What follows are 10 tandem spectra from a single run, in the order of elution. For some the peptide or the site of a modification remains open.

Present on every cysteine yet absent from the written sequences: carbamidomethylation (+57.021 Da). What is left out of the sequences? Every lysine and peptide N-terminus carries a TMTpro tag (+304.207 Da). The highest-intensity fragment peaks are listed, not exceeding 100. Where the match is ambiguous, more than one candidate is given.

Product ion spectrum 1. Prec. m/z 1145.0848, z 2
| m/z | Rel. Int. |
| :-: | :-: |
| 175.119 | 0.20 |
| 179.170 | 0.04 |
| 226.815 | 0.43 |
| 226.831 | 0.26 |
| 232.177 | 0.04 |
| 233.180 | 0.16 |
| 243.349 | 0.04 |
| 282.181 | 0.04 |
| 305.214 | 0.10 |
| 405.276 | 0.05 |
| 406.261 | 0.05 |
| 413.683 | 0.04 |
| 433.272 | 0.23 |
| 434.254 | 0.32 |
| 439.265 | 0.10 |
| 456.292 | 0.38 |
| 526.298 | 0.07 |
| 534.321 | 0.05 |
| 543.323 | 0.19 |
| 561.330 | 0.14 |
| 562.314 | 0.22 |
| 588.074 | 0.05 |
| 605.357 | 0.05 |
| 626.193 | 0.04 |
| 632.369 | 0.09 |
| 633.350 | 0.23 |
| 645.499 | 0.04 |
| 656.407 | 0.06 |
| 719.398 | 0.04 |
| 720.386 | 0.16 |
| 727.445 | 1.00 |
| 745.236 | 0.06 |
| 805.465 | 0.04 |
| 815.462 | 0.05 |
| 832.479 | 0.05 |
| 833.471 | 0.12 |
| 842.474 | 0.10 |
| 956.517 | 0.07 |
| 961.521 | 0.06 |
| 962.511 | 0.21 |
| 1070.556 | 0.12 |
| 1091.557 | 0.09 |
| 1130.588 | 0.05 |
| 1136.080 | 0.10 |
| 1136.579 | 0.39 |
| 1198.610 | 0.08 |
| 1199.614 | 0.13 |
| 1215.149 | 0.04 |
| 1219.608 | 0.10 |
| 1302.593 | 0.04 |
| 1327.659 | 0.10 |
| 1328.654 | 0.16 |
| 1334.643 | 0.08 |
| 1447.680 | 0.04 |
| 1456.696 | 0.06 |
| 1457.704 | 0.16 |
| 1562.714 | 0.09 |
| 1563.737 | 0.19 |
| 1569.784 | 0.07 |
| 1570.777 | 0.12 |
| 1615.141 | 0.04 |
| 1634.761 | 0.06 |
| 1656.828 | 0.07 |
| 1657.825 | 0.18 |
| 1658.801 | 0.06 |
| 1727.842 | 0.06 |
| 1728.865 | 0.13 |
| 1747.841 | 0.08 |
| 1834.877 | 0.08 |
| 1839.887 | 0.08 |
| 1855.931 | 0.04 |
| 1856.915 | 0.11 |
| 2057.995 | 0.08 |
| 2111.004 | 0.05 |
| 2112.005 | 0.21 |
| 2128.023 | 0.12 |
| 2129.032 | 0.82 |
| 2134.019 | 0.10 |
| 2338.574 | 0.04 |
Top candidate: QQ[Deamidated]ASLEEQNNDALSPAIR [more likely than not]; alternatively Q[Deamidated]QASLEEQNNDALSPAIR [less likely]
The fragments leave the site open.
Fragment annotation (top candidate):
* 175.119 = y1
* 282.181 = int PAI
* 305.214 = cleaved tag
* 405.276 = a1
* 433.272 = b1
* 439.265 = y4-NH3
* 456.292 = y4
* 526.298 = y5-NH3
* 534.321 = a2
* 543.323 = y5
* 562.314 = b2
* 605.357 = a3
* 633.350 = b3
* 656.407 = y6
* 720.386 = b4
* 727.445 = y7
* 815.462 = b5-H2O
* 833.471 = b5
* 842.474 = y8
* 956.517 = y9
* 962.511 = b6
* 1070.556 = y10
* 1091.557 = b7
* 1136.080 = precursor-H2O^2
* 1136.579 = precursor-NH3^2
* 1198.610 = y11
* 1219.608 = b8
* 1327.659 = y12
* 1328.654 = y12+i
* 1447.680 = b10
* 1456.696 = y13
* 1562.714 = b11
* 1569.784 = y14
* 1570.777 = y14+i
* 1656.828 = y15
* 1727.842 = y16
* 1839.887 = y17-NH3
* 1856.915 = y17

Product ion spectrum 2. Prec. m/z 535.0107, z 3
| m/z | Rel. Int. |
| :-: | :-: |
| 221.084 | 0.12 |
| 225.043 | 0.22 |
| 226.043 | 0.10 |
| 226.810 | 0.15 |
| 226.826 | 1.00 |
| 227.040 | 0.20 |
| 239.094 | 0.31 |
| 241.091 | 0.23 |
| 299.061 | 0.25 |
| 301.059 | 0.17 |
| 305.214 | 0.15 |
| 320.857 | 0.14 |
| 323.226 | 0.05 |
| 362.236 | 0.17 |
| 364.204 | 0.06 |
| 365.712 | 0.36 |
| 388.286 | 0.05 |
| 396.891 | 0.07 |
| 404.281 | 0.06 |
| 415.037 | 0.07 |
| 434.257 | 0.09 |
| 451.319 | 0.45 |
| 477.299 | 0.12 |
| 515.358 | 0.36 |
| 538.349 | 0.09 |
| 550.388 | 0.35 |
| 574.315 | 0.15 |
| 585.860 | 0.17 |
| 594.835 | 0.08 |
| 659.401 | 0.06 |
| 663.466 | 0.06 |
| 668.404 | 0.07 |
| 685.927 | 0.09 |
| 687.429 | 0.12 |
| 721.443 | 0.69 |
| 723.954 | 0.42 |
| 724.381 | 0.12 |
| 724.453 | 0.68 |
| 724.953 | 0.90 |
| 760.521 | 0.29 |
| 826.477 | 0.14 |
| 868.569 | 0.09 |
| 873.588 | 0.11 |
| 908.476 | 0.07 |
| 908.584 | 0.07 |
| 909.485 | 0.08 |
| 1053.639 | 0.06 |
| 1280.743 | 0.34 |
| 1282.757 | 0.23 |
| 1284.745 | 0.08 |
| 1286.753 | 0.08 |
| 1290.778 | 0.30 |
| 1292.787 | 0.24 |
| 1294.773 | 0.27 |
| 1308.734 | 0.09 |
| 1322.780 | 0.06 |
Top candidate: GPN[Deamidated]RIPIVK [almost certain]
Formula: C61[13C]14H129N15[15N]4O18
Monoisotopic mass: 1602.0114 Da
Precursor mass error: -0.7 ppm
Fragment annotation:
* 305.214 = cleaved tag
* 362.236 = b1
* 365.712 = b4^2
* 451.319 = y1
* 515.358 = y6^2
* 550.388 = y2
* 574.315 = b3
* 663.466 = y3
* 760.521 = y4
* 826.477 = b5-NH3
* 1053.639 = b7

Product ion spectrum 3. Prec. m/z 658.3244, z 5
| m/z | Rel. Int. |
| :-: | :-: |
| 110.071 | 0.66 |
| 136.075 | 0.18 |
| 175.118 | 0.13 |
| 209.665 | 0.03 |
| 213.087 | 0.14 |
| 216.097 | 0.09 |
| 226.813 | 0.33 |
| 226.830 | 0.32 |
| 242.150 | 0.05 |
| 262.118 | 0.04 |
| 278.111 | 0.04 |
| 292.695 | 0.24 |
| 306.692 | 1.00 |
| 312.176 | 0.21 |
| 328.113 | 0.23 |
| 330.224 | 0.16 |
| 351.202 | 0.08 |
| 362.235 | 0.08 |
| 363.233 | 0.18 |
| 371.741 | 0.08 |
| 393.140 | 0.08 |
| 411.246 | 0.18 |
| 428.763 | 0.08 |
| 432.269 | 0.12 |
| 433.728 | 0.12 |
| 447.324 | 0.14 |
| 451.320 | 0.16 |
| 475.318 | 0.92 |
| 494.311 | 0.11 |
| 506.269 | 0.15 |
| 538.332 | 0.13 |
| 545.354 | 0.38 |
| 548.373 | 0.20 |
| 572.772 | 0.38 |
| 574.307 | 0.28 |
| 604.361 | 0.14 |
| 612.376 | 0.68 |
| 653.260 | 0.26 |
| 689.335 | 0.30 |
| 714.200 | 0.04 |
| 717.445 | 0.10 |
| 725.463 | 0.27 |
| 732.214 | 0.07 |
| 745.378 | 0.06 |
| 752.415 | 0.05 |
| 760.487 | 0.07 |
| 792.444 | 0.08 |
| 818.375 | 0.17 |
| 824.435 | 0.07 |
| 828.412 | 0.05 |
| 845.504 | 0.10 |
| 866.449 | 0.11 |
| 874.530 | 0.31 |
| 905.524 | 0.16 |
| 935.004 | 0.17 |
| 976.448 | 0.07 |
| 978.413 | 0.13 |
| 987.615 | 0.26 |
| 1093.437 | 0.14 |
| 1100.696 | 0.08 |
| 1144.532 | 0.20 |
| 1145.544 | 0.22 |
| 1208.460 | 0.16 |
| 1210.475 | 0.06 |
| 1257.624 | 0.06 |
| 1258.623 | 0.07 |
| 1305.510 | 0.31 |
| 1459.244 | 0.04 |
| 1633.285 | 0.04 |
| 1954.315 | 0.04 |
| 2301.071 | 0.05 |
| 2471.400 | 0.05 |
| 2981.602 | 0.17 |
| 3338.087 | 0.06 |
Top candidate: GLHIPAVTHVFNYDLPDDCEDYVHR at M+1 [almost certain]
Formula: C141[13C]7H217N37[15N]2O44S
Monoisotopic mass: 3285.5838 Da
Fragment annotation:
* 110.071 = immonium H
* 136.075 = immonium Y
* 175.118 = y1
* 213.087 = int PD
* 262.118 = int FN
* 278.111 = int NY
* 306.692 = b3^2
* 312.176 = y2
* 328.113 = int PDD
* 362.235 = b1
* 363.233 = b4^2
* 393.140 = int NYD
* 411.246 = y3
* 447.324 = a2
* 475.318 = b2
* 506.269 = int PAVTH
* 538.332 = b8-H2O^2
* 574.307 = y4
* 612.376 = b3
* 653.260 = y10^2
* 689.335 = y5
* 725.463 = b4
* 732.214 = int PDDCED
* 818.375 = y6
* 935.004 = b14^2
* 978.413 = y7
* 1093.437 = y8
* 1208.460 = y9
* 1305.510 = y10

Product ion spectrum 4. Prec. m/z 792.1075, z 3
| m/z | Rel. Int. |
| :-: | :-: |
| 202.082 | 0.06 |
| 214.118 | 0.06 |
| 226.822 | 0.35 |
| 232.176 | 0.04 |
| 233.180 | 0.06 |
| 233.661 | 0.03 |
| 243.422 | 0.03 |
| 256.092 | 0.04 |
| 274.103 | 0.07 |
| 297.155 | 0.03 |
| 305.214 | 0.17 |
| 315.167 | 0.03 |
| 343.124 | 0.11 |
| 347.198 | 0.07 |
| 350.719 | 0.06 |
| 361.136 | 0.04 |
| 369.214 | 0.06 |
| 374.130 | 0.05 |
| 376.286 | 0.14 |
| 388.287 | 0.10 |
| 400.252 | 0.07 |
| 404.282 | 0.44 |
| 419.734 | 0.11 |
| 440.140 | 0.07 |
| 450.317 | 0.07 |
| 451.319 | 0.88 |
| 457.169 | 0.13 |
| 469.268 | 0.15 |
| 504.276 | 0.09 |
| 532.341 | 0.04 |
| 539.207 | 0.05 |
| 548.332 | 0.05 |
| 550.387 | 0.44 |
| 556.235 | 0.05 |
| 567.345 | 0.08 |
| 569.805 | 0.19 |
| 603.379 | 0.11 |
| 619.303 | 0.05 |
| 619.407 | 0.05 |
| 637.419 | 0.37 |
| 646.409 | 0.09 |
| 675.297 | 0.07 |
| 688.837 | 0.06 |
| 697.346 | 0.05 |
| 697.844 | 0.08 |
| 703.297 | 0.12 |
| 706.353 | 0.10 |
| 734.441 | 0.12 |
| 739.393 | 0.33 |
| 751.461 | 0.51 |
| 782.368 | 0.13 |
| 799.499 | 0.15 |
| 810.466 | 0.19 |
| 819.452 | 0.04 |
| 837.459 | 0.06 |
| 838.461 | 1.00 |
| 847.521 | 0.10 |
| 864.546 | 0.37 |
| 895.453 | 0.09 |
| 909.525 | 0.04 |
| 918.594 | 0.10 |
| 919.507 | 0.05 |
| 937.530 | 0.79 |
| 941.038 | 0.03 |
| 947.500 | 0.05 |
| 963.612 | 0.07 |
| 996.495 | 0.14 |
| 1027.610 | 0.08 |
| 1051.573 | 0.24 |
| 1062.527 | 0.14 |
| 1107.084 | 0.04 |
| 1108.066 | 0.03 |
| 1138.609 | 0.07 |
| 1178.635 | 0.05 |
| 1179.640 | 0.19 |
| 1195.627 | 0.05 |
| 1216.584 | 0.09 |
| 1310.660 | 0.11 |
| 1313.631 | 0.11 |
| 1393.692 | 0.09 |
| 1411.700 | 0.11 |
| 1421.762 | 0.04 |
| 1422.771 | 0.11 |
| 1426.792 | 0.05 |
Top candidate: VYS[Formyl]GVVNSGDTVLNSVK [highly likely]
Formula: C92[13C]14H174N22[15N]4O34
Monoisotopic mass: 2373.3037 Da
Precursor mass error: -1.3 ppm
Fragment annotation:
* 202.082 = int NS
* 214.118 = int VN
* 256.092 = int GDT-H2O
* 274.103 = int GDT
* 297.155 = int LNS-H2O
* 305.214 = cleaved tag
* 315.167 = int LNS
* 361.136 = int SGDT
* 374.130 = int NSGD
* 376.286 = a1
* 404.282 = b1
* 451.319 = y1
* 550.387 = y2
* 567.345 = b2
* 619.407 = y3-H2O
* 637.419 = y3
* 734.441 = y4-NH3
* 739.393 = b4
* 751.461 = y4
* 810.466 = a5
* 838.461 = b5
* 847.521 = y5-NH3
* 864.546 = y5
* 937.530 = b6
* 963.612 = y6
* 1051.573 = b7
* 1138.609 = b8
* 1195.627 = b9
* 1310.660 = b10
* 1393.692 = b11-H2O
* 1411.700 = b11

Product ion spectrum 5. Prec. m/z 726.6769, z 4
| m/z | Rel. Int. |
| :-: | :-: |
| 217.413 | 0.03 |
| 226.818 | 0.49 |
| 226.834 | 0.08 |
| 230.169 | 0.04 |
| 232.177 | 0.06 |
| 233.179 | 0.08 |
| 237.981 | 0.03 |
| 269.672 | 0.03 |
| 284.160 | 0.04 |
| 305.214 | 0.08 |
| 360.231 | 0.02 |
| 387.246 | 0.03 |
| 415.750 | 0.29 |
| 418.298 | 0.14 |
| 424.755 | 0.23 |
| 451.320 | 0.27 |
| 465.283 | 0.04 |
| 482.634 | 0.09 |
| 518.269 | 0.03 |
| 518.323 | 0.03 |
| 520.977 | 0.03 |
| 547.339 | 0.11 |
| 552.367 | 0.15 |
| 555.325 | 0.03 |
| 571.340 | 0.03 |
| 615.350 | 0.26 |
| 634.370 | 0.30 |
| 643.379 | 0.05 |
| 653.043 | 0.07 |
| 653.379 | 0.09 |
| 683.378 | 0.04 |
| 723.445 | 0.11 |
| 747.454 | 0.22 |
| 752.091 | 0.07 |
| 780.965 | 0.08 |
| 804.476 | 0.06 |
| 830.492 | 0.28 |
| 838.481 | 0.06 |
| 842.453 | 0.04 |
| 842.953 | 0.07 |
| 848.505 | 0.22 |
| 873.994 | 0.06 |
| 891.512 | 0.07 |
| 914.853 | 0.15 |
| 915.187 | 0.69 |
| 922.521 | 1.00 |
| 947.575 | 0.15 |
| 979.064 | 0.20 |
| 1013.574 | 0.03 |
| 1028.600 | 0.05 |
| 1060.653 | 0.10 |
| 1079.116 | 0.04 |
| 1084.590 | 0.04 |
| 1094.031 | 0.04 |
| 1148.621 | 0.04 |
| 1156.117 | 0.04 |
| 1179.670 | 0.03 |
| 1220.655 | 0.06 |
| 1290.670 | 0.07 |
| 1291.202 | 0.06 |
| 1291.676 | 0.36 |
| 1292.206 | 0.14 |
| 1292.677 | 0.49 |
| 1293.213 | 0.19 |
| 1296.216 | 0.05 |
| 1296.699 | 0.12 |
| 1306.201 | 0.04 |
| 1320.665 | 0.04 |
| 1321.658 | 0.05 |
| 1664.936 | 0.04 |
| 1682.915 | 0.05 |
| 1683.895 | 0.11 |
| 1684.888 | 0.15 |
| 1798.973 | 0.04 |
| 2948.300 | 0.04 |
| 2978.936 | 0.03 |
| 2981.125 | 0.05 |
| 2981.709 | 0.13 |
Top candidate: no confident match

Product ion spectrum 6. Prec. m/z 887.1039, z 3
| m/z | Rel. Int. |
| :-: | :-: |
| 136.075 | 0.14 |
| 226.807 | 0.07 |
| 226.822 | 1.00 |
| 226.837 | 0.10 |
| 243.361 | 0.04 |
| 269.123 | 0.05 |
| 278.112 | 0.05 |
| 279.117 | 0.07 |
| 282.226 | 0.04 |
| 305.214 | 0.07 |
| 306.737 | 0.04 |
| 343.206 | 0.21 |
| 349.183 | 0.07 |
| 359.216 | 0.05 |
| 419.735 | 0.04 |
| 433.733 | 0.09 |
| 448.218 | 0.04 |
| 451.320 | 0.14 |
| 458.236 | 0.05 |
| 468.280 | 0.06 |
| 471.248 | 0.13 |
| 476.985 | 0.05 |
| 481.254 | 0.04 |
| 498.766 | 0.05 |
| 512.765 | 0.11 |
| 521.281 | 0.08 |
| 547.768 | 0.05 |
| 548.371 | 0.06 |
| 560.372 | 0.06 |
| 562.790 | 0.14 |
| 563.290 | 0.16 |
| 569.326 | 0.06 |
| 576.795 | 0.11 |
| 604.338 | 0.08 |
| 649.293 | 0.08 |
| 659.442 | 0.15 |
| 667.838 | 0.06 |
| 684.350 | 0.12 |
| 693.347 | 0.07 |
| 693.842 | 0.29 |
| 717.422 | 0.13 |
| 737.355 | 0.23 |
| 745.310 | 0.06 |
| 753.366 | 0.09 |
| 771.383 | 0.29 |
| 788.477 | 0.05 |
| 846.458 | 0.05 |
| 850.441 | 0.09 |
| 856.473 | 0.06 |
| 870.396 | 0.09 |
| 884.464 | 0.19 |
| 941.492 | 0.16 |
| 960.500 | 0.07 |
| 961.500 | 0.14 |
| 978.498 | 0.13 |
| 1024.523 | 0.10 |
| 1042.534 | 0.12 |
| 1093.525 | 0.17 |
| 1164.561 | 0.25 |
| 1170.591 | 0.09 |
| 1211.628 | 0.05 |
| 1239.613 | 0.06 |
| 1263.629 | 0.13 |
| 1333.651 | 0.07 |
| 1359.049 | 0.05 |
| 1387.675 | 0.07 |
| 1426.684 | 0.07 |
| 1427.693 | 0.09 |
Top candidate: YTDTVGTQYVADQLAMYASTR at M+1 [more likely than not]
Fragment annotation:
* 136.075 = immonium Y
* 305.214 = cleaved tag
* 448.218 = y8-NH3^2
* 468.280 = b1
* 569.326 = b2
* 684.350 = b3
* 856.473 = a5
* 884.464 = b5
* 941.492 = b6
* 1024.523 = b7-H2O
* 1042.534 = b7
* 1170.591 = b8
* 1333.651 = b9

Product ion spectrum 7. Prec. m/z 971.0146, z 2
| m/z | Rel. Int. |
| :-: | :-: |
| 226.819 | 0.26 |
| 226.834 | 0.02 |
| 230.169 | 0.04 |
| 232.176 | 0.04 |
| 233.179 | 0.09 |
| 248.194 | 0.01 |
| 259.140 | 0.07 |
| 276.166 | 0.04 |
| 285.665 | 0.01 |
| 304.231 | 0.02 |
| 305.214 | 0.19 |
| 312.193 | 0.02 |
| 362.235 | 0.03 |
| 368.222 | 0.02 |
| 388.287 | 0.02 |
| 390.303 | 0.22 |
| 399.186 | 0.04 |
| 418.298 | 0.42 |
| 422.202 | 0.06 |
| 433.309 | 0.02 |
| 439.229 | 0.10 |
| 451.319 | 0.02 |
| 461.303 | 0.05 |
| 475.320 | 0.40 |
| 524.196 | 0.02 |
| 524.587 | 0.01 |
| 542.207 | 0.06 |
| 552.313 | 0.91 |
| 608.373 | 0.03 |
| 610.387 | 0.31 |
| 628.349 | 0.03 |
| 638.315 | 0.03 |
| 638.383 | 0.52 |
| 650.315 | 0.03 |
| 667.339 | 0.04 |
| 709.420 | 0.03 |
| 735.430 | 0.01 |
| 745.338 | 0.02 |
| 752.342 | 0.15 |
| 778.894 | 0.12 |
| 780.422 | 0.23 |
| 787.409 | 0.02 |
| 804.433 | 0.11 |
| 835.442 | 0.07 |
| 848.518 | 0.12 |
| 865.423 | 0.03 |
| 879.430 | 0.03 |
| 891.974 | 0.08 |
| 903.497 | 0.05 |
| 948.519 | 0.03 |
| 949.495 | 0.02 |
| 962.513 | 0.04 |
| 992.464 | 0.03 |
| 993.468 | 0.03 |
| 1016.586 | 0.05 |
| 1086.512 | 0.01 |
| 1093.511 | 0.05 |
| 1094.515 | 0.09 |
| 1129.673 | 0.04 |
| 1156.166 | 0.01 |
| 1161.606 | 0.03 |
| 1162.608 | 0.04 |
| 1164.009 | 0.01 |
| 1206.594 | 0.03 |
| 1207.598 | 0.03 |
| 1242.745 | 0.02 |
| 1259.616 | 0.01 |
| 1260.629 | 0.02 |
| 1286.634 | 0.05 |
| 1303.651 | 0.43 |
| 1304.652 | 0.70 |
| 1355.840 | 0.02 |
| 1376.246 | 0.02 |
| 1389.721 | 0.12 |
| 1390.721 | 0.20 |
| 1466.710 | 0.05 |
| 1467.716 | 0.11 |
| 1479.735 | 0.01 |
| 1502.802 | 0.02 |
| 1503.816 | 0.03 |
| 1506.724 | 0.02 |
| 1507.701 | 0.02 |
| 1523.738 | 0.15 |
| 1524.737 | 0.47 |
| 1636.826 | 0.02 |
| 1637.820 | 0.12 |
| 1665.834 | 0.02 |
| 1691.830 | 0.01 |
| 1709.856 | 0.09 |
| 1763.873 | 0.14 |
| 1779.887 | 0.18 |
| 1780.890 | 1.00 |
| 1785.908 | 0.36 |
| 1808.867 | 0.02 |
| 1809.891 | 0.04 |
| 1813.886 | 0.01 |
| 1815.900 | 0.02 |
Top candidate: LGYPITDD[Dehydrated]LDIYTR [about even]; alternatively LGYPITD[Dehydrated]DLDIYTR [less likely]; alternatively LGYPIT[Dehydrated]DDLDIYTR [less likely]
The fragments leave the site open.
Fragment annotation (top candidate):
* 259.140 = y2-NH3
* 276.166 = y2
* 305.214 = cleaved tag
* 312.193 = int PIT
* 390.303 = a1
* 418.298 = b1
* 422.202 = y3-NH3
* 439.229 = y3
* 475.320 = b2
* 552.313 = y4
* 610.387 = a3
* 638.383 = b3
* 650.315 = y5-NH3
* 667.339 = y5
* 735.430 = b4
* 780.422 = y6
* 848.518 = b5
* 992.464 = y8
* 993.468 = y8+i
* 1093.511 = y9
* 1161.606 = b8
* 1162.608 = b8+i
* 1206.594 = y10
* 1207.598 = y10+i
* 1286.634 = y11-NH3
* 1303.651 = y11
* 1389.721 = b10
* 1390.721 = b10+i
* 1466.710 = y12
* 1502.802 = b11
* 1503.816 = b11+i
* 1523.738 = y13

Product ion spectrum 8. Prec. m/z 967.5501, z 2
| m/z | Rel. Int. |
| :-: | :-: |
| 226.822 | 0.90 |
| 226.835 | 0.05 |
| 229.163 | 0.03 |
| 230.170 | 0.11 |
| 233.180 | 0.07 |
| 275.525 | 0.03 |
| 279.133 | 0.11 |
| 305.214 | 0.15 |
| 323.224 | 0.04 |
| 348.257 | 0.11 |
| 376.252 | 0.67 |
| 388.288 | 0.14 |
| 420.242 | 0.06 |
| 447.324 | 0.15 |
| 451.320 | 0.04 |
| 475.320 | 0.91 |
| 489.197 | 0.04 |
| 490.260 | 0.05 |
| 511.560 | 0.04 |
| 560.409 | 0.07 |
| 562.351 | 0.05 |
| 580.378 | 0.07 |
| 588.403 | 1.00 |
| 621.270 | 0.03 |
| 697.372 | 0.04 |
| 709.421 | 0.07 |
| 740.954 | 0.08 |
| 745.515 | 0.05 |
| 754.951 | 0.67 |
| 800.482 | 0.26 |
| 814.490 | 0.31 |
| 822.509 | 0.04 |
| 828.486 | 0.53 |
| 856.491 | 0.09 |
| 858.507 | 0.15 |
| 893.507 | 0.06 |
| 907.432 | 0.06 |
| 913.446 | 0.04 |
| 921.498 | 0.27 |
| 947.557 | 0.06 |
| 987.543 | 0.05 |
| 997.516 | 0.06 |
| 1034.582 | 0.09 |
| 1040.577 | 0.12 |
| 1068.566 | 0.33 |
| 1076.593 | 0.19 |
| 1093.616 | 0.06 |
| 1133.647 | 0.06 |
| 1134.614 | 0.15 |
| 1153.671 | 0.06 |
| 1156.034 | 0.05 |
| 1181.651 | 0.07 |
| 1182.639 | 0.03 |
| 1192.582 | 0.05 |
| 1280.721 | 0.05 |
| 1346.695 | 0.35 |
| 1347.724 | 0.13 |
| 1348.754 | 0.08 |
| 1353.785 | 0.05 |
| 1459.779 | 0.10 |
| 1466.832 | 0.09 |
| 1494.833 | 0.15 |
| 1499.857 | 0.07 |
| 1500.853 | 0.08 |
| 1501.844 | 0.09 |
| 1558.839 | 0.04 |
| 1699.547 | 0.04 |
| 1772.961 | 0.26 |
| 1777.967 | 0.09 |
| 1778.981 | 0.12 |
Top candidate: AVLPDFEKFPY [almost certain]
Formula: C82[13C]14H142N14[15N]4O23
Monoisotopic mass: 1933.0846 Da
Precursor mass error: +0.5 ppm
Fragment annotation:
* 279.133 = y2
* 305.214 = cleaved tag
* 348.257 = a1
* 376.252 = b1
* 447.324 = a2
* 475.320 = b2
* 489.197 = int PDFE
* 560.409 = a3
* 562.351 = int EK
* 580.378 = int KF
* 588.403 = b3
* 709.421 = int FEK
* 754.951 = b8^2
* 800.482 = b5
* 828.486 = b9^2
* 856.491 = int FEKF
* 858.507 = y4
* 921.498 = int PDFEK
* 947.557 = b6
* 987.543 = y5
* 1068.566 = int PDFEKF
* 1076.593 = b7
* 1134.614 = y6
* 1346.695 = y8
* 1459.779 = y9
* 1558.839 = y10

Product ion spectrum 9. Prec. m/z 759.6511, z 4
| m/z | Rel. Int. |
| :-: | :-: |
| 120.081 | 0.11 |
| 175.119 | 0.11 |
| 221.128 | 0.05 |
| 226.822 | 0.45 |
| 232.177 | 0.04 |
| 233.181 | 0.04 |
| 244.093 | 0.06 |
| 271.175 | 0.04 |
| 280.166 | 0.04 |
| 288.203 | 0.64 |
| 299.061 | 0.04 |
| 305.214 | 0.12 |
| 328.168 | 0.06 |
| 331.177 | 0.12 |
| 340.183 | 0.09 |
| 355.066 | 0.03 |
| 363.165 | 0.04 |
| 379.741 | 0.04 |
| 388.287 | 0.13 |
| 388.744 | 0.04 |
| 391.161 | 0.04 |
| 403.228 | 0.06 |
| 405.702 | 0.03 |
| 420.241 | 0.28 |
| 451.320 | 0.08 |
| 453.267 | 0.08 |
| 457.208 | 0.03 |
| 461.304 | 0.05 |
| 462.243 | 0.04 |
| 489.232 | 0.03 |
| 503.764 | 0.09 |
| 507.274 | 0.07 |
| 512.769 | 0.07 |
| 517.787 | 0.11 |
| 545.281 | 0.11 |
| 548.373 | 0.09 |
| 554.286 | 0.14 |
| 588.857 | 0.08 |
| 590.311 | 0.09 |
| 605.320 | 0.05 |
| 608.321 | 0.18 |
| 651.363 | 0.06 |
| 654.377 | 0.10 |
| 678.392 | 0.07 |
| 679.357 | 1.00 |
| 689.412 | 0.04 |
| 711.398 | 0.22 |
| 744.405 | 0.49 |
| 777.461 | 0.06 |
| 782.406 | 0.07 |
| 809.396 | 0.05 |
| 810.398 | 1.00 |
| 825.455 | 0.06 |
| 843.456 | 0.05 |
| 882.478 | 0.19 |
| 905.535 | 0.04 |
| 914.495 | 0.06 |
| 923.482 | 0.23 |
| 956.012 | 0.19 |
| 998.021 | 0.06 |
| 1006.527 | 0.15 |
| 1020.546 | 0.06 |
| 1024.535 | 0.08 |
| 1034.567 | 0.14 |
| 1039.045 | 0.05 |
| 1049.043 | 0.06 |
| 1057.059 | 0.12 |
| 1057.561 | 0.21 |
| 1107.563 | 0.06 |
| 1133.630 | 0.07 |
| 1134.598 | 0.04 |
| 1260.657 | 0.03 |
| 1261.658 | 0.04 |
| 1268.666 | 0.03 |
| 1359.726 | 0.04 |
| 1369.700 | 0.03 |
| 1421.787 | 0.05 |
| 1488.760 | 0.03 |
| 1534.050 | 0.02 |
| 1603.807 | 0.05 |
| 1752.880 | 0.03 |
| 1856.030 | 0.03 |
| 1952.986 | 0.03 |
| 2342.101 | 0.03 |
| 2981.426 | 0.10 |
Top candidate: N[Deamidated]STAMLTTFNEVNMKPIMDLR [almost certain]
Formula: C119[13C]14H221N29[15N]4O40S3
Monoisotopic mass: 3034.5787 Da
Precursor mass error: -1.1 ppm
Fragment annotation:
* 120.081 = immonium F
* 175.119 = y1
* 244.093 = int NE
* 271.175 = y2-NH3
* 288.203 = y2
* 305.214 = cleaved tag
* 363.165 = int TFN
* 391.161 = int FNE
* 403.228 = y3
* 420.241 = b1
* 457.208 = int PIMD
* 507.274 = b2
* 588.857 = y7^2
* 590.311 = b3-H2O
* 608.321 = b3
* 651.363 = a4
* 654.377 = y8^2
* 678.392 = int NMK
* 679.357 = b4
* 711.398 = y9^2
* 744.405 = y6
* 777.461 = int VNMK
* 782.406 = a5
* 810.398 = b5
* 825.455 = y11^2
* 882.478 = y12^2
* 923.482 = b6
* 956.012 = y13^2
* 998.021 = y14-NH3^2
* 1006.527 = y14^2
* 1024.535 = b7
* 1057.059 = y15^2
* 1057.561 = y15^2+i
* 1107.563 = b8-H2O
* 1421.787 = y9

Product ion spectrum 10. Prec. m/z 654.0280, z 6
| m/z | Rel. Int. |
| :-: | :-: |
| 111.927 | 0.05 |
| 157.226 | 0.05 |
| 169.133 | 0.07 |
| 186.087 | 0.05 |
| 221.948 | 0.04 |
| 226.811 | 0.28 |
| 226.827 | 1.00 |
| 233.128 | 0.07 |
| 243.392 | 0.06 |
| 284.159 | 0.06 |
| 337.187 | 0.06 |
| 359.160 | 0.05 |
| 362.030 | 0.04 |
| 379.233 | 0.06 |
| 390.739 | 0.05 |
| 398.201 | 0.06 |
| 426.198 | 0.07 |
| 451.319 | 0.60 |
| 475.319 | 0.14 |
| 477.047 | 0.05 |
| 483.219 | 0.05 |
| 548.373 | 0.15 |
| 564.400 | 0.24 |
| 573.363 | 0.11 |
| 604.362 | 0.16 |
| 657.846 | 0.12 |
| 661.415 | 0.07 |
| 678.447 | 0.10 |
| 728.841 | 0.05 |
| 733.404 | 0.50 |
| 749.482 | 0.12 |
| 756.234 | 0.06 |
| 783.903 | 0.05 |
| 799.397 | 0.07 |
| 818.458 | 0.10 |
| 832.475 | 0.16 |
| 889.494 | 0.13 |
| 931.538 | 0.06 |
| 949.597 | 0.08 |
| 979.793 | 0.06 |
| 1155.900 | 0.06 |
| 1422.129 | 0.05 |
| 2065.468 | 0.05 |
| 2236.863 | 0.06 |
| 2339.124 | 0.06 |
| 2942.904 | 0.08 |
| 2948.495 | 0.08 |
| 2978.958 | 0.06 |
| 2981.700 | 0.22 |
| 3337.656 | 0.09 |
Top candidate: GIEEVGPNN[Deamidated]VPYIVATITSNSAGGQPVSLANLK [about even]; alternatively GIEEVGPN[Deamidated]NVPYIVATITSNSAGGQPVSLANLK [about even]
Fragment annotation (top candidate):
* 186.087 = int AGG
* 284.159 = int PVS
* 426.198 = int PNN[Deamidated]V
* 451.319 = y1
* 475.319 = b2
* 564.400 = y2
* 573.363 = y8^2
* 604.362 = b3
* 661.415 = y3-NH3
* 678.447 = y3
* 733.404 = b4
* 749.482 = y4
* 832.475 = b5
* 889.494 = b6
* 949.597 = y6

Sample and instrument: The protease here was trypsin. Note that the instrument was Orbitrap Fusion Lumos.